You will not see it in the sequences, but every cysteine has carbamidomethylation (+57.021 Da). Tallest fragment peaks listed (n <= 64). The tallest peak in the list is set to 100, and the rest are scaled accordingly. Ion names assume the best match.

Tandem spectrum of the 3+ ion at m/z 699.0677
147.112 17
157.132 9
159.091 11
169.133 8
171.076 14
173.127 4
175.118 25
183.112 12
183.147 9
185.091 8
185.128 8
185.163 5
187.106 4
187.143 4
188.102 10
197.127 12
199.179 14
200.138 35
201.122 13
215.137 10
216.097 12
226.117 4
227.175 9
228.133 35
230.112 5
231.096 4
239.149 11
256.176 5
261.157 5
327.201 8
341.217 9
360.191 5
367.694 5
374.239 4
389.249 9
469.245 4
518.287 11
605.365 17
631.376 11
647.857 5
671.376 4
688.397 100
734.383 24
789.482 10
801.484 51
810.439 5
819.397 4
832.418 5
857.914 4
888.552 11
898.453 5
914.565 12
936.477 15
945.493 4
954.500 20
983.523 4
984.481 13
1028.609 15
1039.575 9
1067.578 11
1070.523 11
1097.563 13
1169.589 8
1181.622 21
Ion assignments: 175.118 = y1 +R, 389.249 = y3 +TI, 518.287 = y4 +E, 631.376 = y5 +L, 688.397 = y6 +G, 801.484 = y7 +L, 914.565 = y8 +L, 1028.609 = y9 +N, 256.176 = b2 +VR, 810.439 = b7, 954.500 = b9 +GS, 1067.578 = b10 +L, 1181.622 = b11 +N, 647.857 = b12++ +L, 671.376 = y6-NH3, 239.149 = b2-NH3, 173.127 = int(SL-CO), 183.112 = int(SL-H2O), 187.143 = int(TI-CO), 188.102 = int(NT-CO), 197.127 = int(TI-H2O), 199.179 = int(LL-CO), 200.138 = int(LN-CO), 201.122 = int(SL), 215.137 = int(TI), 216.097 = int(NT), 227.175 = int(LL), 228.133 = int(LN), 231.096 = int(TE), 341.217 = int(LNL)
Likeliest peptide: VRPLNTEGSLNLLGLETIR [0.99]
PTMs: none; Elemental formula: C91H159N27O29; Calculated mass: 2094.1797 Da; Share of listed intensity explained: 63%; Bonds covered: 11 of 18; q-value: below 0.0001; Observed mass: 2094.181 Da

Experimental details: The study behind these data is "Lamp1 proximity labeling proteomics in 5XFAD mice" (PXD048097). Organism(s): Mus musculus. Recorded for this sample: treatment: proximity labeling with Lamp1 bait. Proteins were subjected to digestion with trypsin. MS/MS on Q Exactive, fragmentation by HCD.